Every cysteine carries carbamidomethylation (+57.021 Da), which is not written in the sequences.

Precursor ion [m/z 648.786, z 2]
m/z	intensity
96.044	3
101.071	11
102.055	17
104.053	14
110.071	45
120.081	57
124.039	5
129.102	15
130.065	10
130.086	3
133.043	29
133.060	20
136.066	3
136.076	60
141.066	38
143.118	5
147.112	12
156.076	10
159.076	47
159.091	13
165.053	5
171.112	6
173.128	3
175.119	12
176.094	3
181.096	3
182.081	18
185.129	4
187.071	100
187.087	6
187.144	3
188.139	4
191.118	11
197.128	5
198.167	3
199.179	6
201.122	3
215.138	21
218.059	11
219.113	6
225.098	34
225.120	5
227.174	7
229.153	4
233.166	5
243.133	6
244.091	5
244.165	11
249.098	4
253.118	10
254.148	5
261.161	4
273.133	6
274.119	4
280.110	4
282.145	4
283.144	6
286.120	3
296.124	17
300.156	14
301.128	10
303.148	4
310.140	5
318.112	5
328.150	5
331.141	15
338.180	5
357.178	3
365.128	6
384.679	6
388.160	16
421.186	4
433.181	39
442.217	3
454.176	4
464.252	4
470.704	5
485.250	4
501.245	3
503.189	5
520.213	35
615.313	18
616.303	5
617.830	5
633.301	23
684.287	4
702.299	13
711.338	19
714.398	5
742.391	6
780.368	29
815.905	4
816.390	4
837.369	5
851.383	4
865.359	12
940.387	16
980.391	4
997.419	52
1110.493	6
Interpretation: GELGCFLSHYN
Match probability: 0.99
Chemical formula: C57H81N15O18S
Share of listed intensity explained: 64%
Bonds covered: 9 of 10
Protein match: Procollagen galactosyltransferase 1 (COLGALT1, Q8NBJ5)
Location: 408-418
Species: Homo sapiens
Precursor neutral mass: 1295.557 Da
Fragment ions: 187.071 [b2], 136.076 [Y immonium], 120.081 [F immonium], 997.419 [y8], 159.076 [a2], 110.071 [H immonium], 433.181 [y3], 520.213 [y4], 225.098 [internal-SH], 133.043 [C(cam) immonium], 780.368 [y6], 633.301 [y5], 215.138 [internal-EL-CO], 133.060 [y1], 296.124 [y2], 102.055 [E immonium], 940.387 [y7], 388.160 [internal-SHY], 331.141 [internal-LGC], 300.156 [b3], 218.059 [internal-GC], 301.128 [internal-HY], 171.112 [internal-LG], 1110.493 [y9], 243.133 [internal-EL], 365.128 [internal-GCF], 273.133 [internal-HY-CO], 338.180 [internal-LSH], 503.189 [y4-NH3], 233.166 [internal-FL-CO], 143.118 [internal-LG-CO], 470.704 [y7^2], 485.250 [internal-FLSH], 980.391 [y8-NH3], 261.161 [internal-FL], 282.145 [b3-H2O], 501.245 [internal-LSHY], 357.178 [b4], 173.128 [internal-LS-CO], 201.122 [internal-LS]

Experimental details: Species sampled: Homo sapiens. Recorded for this sample: strain: K562; treatment: none (nuclear proteome); extract: nuclear extract, FASP digest; method: label-free, SAX fractionation; fraction: SAX pH 5. These are HCD spectra.